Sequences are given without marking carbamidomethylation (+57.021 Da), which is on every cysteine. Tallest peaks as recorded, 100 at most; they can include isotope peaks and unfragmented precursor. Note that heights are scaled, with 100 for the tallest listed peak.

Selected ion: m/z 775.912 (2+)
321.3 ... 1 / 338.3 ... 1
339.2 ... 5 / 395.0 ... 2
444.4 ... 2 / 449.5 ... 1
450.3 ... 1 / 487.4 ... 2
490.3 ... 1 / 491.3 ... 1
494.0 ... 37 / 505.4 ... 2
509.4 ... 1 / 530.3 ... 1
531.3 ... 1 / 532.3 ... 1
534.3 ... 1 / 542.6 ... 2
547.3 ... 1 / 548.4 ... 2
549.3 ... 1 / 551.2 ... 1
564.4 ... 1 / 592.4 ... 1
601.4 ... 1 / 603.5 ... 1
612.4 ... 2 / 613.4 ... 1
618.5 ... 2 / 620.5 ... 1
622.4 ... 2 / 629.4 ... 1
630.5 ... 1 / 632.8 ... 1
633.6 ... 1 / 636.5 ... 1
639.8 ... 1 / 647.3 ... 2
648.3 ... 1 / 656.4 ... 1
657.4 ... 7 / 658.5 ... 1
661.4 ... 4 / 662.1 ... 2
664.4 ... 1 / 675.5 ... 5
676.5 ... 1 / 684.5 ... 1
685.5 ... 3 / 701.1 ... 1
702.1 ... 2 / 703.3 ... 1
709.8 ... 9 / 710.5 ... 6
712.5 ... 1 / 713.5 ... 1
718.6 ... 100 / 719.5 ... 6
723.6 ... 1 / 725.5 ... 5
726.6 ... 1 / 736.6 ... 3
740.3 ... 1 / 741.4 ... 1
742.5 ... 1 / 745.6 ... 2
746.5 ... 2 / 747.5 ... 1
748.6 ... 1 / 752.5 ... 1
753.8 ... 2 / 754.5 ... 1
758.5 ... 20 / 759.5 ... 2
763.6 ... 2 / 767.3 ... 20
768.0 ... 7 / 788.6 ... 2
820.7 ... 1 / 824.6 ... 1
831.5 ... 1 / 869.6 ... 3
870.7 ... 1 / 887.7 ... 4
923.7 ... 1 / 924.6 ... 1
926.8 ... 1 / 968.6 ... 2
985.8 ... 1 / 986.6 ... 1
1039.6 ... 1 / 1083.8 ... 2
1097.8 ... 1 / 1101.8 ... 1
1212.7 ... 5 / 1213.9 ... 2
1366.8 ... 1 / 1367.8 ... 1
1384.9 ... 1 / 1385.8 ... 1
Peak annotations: y3 (339.2) | y9++ (494.0) | y4 (505.4) | b6-NH3 (647.3) | b6-NH3 isotope (648.3) | y6-H2O (657.4) | y12++ (661.4) | y6 (675.5) | y6 isotope (676.5) | y13-H2O++ or y13-NH3++ (709.8) | y13++ (718.6) | precursor-H2O++ (767.3) | y8-H2O (869.6) | y8-H2O isotope (870.7) | y8 (887.7) | y10-H2O (1083.8) | b11 (1212.7) | b11 isotope (1213.9)
Rank 1: DNGYDVVIGIR[+10.0083]PGR[+10.0083]
Match confidence: leaning, 80%
Other candidates: DNGYDVVIGLR[+10.0083]PGR[+10.0083] (doubtful, 15%)

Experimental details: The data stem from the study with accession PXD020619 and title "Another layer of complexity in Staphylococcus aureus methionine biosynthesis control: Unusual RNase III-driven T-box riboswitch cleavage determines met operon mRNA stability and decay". The material is from Staphylococcus aureus subsp. aureus str. Newman. Proteins were digested with trypsin. Fragmentation was done with CID. The fragment scans are low resolution (about ±0.5 m/z).